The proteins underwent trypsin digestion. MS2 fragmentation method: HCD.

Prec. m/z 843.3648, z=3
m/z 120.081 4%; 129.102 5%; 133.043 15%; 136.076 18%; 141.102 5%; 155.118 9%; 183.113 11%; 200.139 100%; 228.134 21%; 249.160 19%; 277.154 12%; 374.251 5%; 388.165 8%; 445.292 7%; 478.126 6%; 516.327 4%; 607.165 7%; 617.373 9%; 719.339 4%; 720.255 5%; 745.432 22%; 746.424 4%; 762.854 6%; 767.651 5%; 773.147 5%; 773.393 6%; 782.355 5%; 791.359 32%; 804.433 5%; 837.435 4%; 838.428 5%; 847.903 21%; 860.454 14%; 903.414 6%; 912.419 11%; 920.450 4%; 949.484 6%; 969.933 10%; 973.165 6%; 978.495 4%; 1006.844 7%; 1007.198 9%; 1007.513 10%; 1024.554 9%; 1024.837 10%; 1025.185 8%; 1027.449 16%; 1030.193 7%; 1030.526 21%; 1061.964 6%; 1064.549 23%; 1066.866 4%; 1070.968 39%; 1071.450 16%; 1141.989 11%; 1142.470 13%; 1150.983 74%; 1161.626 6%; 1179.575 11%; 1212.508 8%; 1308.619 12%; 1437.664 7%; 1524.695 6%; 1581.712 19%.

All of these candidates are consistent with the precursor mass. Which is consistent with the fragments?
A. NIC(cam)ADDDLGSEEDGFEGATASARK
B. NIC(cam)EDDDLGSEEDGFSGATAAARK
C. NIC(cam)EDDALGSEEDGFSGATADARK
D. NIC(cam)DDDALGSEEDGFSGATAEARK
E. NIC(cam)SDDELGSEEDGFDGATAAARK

The peptide is NIC(cam)SDDELGSEEDGFDGATAAARK (E).

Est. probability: 0.99
Annotated peaks: {"y3": 374.251, "y4": 445.292, "y5": 516.327, "y6": 617.373, "y8": 745.432, "y9": 860.454, "y11": 1064.549, "y12": 1179.575, "y13": 1308.619, "y14": 1437.664, "y14 2+": 719.339, "y15": 1524.695, "y15 2+": 762.854, "y16": 1581.712, "y16 2+": 791.359, "y17 2+": 847.903, "y18 2+": 912.419, "y19 2+": 969.933, "y20 2+": 1027.449, "y21 2+": 1070.968, "y22 2+": 1150.983, "b2": 228.134, "b3": 388.165, "y1-H2O": 129.102, "y16-H2O 2+": 782.355, "y18-H2O 2+": 903.414, "y21-H2O 2+": 1061.964, "y22-NH3 2+": 1142.470, "a2": 200.139, "C(cam)SDD internal": 478.126, "imm F": 120.081, "imm C(cam)": 133.043}